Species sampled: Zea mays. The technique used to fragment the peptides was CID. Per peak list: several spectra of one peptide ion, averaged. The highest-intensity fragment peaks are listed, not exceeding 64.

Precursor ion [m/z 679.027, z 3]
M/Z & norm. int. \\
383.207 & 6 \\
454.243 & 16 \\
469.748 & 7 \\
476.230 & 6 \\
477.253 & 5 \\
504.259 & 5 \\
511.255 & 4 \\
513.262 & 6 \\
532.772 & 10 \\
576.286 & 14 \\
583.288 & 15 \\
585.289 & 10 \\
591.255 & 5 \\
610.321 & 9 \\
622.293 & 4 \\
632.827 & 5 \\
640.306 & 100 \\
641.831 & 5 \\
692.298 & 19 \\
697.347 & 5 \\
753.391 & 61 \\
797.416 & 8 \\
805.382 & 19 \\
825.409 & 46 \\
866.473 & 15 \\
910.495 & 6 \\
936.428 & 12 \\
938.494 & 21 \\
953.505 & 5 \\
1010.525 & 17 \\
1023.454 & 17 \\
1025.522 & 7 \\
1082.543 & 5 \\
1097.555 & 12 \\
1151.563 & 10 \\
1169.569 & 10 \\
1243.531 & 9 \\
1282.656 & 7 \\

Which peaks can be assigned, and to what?
y4+ (454.243), y5+ (583.288), y6+ (640.306), y7+ (753.391), y8+ (866.473), y9+ (953.505), y9++ (477.253), y10+ (1010.525), y11+ (1097.555), b4+ (511.255), b5+ (610.321), b6+ (697.347), b8+ (825.409), b9+ (938.494), b9++ (469.748), b10+ (1025.522), b10++ (513.262), b11+ (1082.543), b12+ (1169.569), b12++ (585.289), b13+ (1282.656), b13++ (641.831), y6-H2O+ (622.293), b10-H2O++ (504.259), b11-H2O++ (532.772), b12-H2O+ (1151.563), b12-H2O++ (576.286), b13-H2O++ (632.827), a8+ (797.416), a9+ (910.495)

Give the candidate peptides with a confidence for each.
ERPQVSGALSGSLLGEAAHR
Reliability: 99%

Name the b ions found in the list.
b4, b5, b6, b8, b9, b10, b11, b12 and b13.